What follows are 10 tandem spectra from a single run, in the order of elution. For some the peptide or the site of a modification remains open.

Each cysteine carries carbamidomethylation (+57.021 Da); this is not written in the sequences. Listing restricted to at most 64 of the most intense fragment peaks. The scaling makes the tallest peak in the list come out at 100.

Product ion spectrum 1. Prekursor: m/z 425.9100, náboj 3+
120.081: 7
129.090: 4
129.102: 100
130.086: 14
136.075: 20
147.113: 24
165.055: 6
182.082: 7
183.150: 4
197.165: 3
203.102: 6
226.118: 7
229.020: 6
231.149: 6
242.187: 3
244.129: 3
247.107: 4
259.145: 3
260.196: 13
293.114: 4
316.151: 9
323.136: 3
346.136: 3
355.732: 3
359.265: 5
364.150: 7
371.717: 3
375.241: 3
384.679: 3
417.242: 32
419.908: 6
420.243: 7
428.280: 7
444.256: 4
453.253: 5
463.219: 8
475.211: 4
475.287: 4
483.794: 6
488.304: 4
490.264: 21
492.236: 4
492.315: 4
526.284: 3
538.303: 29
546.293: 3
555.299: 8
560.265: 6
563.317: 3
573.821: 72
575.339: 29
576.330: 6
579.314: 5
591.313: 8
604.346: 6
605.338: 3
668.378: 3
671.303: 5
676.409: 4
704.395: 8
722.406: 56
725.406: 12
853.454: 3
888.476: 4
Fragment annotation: none made
Sequence: no reliable match

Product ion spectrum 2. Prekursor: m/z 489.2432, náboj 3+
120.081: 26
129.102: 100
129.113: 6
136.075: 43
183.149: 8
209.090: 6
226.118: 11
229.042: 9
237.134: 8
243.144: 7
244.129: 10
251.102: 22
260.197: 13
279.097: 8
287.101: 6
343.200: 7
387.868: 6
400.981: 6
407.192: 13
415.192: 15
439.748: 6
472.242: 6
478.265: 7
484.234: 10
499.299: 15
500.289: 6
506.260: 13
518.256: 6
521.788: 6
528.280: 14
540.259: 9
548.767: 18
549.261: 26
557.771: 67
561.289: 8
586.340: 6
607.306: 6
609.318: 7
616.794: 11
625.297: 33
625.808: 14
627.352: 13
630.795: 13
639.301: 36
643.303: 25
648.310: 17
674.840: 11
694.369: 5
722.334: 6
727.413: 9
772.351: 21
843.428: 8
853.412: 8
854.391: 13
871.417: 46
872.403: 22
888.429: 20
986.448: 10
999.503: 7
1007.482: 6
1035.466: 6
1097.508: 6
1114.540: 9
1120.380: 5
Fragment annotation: 136.075 is Y immonium; 226.118 is b2-17; 243.144 is b2; 244.129 is int(KD); 251.102 is int(DY-28); 279.097 is int(DY); 407.192 is int(KDY); 415.192 is b4; 472.242 is int(DEVK); 506.260 is int(VKDY); 528.280 is b5; 548.767 is b10-18^2; 549.261 is b10-17^2; 557.771 is b10^2; 625.297 is b6-18; 630.795 is b11-17^2; 639.301 is b11^2; 643.303 is b6; 694.369 is y6; 772.351 is b7; 853.412 is b8-18; 854.391 is b8-17; 871.417 is b8; 999.503 is b9; 1097.508 is b10-17; 1114.540 is b10
Sequence: KNGDLDEVKDYVA (0.99)
Molecular formula: C63H100N16O24 | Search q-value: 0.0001

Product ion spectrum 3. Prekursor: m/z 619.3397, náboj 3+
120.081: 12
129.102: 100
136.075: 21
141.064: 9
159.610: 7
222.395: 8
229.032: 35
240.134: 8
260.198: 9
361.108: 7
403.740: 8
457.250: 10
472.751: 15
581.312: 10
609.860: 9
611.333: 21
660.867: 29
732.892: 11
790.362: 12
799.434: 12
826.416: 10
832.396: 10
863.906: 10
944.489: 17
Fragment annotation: 260.198 is y2; 472.751 is y8^2; 799.434 is b7; 944.489 is y8
Sequence: KIDQEGKIPDETLEKL (0.60)

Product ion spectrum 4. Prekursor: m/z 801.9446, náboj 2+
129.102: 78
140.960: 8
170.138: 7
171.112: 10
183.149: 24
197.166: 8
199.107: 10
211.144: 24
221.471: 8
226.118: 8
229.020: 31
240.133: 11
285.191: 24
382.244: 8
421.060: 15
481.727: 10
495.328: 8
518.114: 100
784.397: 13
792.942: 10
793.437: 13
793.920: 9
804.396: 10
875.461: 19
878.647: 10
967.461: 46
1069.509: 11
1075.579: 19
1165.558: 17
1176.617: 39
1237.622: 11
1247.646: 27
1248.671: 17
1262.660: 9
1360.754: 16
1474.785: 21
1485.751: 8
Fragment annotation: 226.118 is b2-17; 792.942 is parent-18^2; 793.437 is parent-17^2; 875.461 is y8; 1075.579 is y10; 1176.617 is y11; 1247.646 is y12; 1360.754 is y13; 1474.785 is y14
Sequence: KNLATSLAELRTASQ (0.90)
Molecular formula: C67H119N21O24 | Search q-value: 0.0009

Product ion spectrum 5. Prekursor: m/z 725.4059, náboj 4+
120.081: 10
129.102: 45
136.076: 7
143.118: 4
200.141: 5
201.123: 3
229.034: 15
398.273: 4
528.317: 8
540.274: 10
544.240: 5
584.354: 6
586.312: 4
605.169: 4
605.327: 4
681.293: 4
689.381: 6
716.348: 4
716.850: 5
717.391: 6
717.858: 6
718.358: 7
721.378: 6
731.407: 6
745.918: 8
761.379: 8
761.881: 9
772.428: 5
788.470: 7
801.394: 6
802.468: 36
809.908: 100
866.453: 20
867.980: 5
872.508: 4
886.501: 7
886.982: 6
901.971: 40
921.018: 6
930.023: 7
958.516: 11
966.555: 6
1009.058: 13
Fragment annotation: 136.076 is Y immonium; 200.141 is b2; 398.273 is b4; 540.274 is y16^3; 584.354 is b11^2; 717.858 is y14^2; 718.358 is y14^2 iso1; 761.379 is y15^2; 761.881 is y15^2 iso1; 801.394 is y16-17^2; 809.908 is y16^2; 866.453 is y17^2; 901.971 is y18^2; 958.516 is y19^2; 966.555 is b9-17
Sequence: KAVVKTDIQIALPSGCYGRVAPRSGLAA (0.90)
Molecular formula: C127H216N38O37S | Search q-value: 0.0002

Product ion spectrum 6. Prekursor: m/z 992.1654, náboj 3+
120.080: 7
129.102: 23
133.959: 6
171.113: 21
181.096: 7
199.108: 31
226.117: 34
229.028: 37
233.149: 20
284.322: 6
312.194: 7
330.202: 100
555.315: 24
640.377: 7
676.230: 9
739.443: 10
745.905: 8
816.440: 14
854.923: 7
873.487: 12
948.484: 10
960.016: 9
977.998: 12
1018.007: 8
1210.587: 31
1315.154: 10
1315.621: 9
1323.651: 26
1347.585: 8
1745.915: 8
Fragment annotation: 129.102 is b2^2; 171.113 is int(AV); 181.096 is int(PT-18); 199.108 is int(PT); 226.117 is int(PQ); 233.149 is y2; 312.194 is y3-18; 330.202 is y3; 555.315 is y5; 640.377 is b6; 739.443 is b7; 816.440 is b16^2; 1210.587 is b23^2
Sequence: KKPQSAVYSTGSNGILLCEAEGEPQPTI (0.90)
Molecular formula: C128H208N34O45S | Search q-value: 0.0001

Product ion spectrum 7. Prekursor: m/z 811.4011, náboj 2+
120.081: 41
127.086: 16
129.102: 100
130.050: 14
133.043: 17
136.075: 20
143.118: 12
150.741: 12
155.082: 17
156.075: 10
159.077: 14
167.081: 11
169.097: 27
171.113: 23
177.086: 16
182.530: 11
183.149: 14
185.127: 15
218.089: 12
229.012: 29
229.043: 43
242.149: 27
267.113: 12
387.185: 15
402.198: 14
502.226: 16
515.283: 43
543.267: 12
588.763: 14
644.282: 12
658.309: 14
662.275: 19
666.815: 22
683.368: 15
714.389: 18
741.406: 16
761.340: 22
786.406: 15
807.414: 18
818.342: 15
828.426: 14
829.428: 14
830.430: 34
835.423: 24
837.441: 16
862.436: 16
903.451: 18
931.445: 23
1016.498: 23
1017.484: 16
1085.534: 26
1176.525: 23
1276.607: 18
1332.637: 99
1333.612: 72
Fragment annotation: 120.081 is F immonium; 133.043 is C(cam) immonium; 159.077 is y2-18; 177.086 is y2; 242.149 is int(GIA); 387.185 is int(TGDL); 402.198 is b4; 502.226 is int(PAFGE); 515.283 is b5; 588.763 is b11^2; 658.309 is b13-17^2; 666.815 is b13^2; 683.368 is b7; 830.430 is b8; 1016.498 is b10; 1176.525 is b11; 1332.637 is b13
Sequence: KTGDLPAFGECVGIAS (0.99)
Molecular formula: C70H112N18O24S | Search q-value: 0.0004

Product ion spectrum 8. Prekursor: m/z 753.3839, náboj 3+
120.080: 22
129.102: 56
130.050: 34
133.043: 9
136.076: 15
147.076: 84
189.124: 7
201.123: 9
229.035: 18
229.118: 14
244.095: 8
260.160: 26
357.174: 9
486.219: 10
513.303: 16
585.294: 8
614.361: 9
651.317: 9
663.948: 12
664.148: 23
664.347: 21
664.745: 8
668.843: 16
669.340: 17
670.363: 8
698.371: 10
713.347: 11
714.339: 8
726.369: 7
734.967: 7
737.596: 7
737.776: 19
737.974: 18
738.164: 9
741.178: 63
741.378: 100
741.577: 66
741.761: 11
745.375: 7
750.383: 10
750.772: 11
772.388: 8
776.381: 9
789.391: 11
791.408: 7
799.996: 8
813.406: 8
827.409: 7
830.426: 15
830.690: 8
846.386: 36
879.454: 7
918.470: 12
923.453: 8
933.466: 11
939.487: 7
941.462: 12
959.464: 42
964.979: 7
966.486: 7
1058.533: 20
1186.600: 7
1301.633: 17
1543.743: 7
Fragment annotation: 130.050 is y1-17; 147.076 is y1; 244.095 is int(GAD); 260.160 is y2; 357.174 is int(EQV); 486.219 is int(DLEQ); 513.303 is b5; 585.294 is b12-17^2; 614.361 is b6; 651.317 is b13^2; 698.371 is y6-17; 772.388 is b15^2; 813.406 is b8-17; 827.409 is y7-17; 830.426 is b8; 941.462 is b9-18; 959.464 is b9; 1058.533 is b10; 1186.600 is b12; 1301.633 is b13; 1543.743 is b15
Sequence: KEAALTSEEVGADLEQVEVLQ (0.99)
Molecular formula: C96H160N24O38 | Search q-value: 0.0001

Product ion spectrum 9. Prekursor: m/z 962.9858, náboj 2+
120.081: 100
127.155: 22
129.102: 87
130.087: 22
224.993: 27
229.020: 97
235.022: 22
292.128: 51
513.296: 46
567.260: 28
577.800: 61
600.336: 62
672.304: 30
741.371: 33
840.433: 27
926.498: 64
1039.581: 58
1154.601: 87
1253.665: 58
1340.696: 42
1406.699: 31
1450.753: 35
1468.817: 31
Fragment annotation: 120.081 is F immonium; 292.128 is y3-18; 513.296 is b5; 567.260 is y5-18; 577.800 is b11^2; 600.336 is b6; 672.304 is y6; 926.498 is b9; 1039.581 is b10; 1154.601 is b11; 1253.665 is b12; 1340.696 is b13; 1450.753 is b14-18
Sequence: KLGDVSPTQIDVSQFGSF (0.90)
Molecular formula: C86H133N21O29 | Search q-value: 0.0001

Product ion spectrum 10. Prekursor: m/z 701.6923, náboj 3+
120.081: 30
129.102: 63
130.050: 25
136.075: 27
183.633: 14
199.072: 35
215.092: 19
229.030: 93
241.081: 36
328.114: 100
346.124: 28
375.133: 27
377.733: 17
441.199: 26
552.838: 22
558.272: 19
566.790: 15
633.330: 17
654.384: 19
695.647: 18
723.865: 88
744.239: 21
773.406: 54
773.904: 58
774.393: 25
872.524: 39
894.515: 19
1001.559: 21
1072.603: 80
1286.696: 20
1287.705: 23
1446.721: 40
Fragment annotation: 130.050 is b1; 241.081 is b2-18; 328.114 is b3-18; 346.124 is b3; 375.133 is int(VCD); 441.199 is b4-18; 558.272 is b5; 723.865 is y12^2; 773.406 is y13^2; 773.904 is y13^2 iso1; 872.524 is y7; 1001.559 is y8; 1072.603 is y9; 1286.696 is y11; 1287.705 is y11 iso1; 1446.721 is y12
Sequence: (ac)-SESLVVCDVAEDLVEKLR (0.90)
Molecular formula: C89H151N23O33S | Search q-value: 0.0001

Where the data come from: The biological source of the sample is Homo sapiens. Experimental condition: material: frontal cortex; clinical group: Alzheimer's disease. Protein cleavage by Lys-N. Instrument: Orbitrap Eclipse; fragmentation: HCD.